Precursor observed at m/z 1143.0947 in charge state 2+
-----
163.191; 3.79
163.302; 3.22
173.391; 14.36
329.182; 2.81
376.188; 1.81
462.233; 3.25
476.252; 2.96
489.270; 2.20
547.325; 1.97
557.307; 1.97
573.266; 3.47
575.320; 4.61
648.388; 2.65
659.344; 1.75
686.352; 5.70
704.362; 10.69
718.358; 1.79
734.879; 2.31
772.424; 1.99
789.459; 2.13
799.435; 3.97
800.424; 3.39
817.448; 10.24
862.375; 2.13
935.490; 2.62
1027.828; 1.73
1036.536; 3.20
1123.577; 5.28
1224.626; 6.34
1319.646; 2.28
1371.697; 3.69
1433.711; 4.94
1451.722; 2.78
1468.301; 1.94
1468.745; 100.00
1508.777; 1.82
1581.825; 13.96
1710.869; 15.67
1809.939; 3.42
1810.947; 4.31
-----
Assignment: LSQFVELPFTSTSAEFNVLR
Posterior probability: 99%
Other possibilities: -
Theoretical neutral mass: 2284.1739 Da; Precursor mass error: +0.4 ppm; Explained intensity: 83%; Bond coverage: 12 of 19; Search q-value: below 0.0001; Protein match: Periplasmic oligopeptide-binding protein (oppA, A0A0D8FXN5); Residues: 294-313; Taxon: Ferrimicrobium acidiphilum; Measured neutral mass: 2284.175 Da; Residues whose order the peaks leave open: L1-Q3, S13-A14, F16-R20
Labelled peaks:
-----
163.191; 3.79 = ?
163.302; 3.22 = ?
173.391; 14.36 = ?
329.182; 2.81 = b3
376.188; 1.81 = internal-FVE
462.233; 3.25 = internal-SQFV
476.252; 2.96 = b4
489.270; 2.20 = internal-FVEL
547.325; 1.97 = a5
557.307; 1.97 = b5-H2O
573.266; 3.47 = ?
575.320; 4.61 = b5
648.388; 2.65 = y5
659.344; 1.75 = ?
686.352; 5.70 = y12^2
704.362; 10.69 = b6
718.358; 1.79 = ?
734.879; 2.31 = y13^2
772.424; 1.99 = ?
789.459; 2.13 = ?
799.435; 3.97 = b7-H2O
800.424; 3.39 = b7-NH3
817.448; 10.24 = b7
862.375; 2.13 = ?
935.490; 2.62 = y8
1027.828; 1.73 = ?
1036.536; 3.20 = y9
1123.577; 5.28 = y10
1224.626; 6.34 = y11
1319.646; 2.28 = ?
1371.697; 3.69 = y12
1433.711; 4.94 = ?
1451.722; 2.78 = y13-NH3
1468.301; 1.94 = ?
1468.745; 100.00 = y13
1508.777; 1.82 = b14
1581.825; 13.96 = y14
1710.869; 15.67 = y15
1809.939; 3.42 = y16
1810.947; 4.31 = y16 13C
-----

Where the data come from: Organism of origin: Ferrimicrobium acidiphilum DSM 19497. Sample details: run type: fraction series; strain: DSM 19497; material: cells; fraction: basic reverse phase fraction 01. Digestion protease: trypsin. Recorded with HCD fragmentation (instrument: Orbitrap Fusion).